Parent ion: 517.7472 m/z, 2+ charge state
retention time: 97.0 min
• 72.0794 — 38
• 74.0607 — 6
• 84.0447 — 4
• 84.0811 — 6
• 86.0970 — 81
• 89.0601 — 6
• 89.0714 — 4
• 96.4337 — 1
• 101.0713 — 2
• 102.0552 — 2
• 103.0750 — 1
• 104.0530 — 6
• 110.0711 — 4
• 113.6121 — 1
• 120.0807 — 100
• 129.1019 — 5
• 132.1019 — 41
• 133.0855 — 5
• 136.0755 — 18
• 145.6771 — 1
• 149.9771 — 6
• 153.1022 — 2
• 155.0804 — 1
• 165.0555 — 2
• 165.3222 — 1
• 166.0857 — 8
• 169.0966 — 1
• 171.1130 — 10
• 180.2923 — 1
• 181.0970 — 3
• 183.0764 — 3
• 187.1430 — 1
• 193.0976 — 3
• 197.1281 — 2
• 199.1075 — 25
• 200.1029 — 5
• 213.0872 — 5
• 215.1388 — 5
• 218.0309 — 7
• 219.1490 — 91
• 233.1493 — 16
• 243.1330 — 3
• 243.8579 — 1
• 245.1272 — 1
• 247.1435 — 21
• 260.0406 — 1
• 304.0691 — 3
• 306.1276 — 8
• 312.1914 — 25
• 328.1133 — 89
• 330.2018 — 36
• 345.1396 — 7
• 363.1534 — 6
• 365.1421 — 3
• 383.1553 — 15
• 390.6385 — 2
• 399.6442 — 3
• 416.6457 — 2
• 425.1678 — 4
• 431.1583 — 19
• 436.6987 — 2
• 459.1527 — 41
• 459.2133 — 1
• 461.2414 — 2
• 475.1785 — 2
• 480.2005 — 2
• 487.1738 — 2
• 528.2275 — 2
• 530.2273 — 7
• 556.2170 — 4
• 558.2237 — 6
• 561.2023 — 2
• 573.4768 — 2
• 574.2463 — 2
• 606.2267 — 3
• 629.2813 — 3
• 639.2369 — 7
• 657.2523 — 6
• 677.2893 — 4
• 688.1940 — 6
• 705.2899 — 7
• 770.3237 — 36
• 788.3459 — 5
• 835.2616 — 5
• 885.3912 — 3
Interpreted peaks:
imm. V 72.0794
imm. T 74.0607
imm. L/I 86.0970
imm. M 104.0530
imm. F 120.0807
y1 132.1019
PT-CO internal 171.1130
PT-H2O internal 181.0970
PT internal 199.1075
PD internal 213.0872
y2-H2O 215.1388
a2 219.1490
y2 233.1493
FP internal 245.1272
b2 247.1435
y3-H2O 312.1914
PDD internal 328.1133
y3 330.2018
PDDM internal 459.1527
y4 461.2414
FPDD internal 475.1785
b5 574.2463
PDDMPT internal 657.2523
b6 705.2899
y7 788.3459
Proposed peptide: VFPDDMPTL (prob. 99%)
Modified residues: none; Theoretical neutral mass: 1033.4790 Da; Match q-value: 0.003; Protein match: Histone-lysine N-methyltransferase 2A (KMT2A, Q03164)

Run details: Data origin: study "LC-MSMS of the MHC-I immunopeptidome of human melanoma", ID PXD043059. Taxon: Homo sapiens. Experimental condition: extract: MHC class I immunoprecipitated peptides. The peptides were not produced by a protease digestion step. The data come from orbitrap.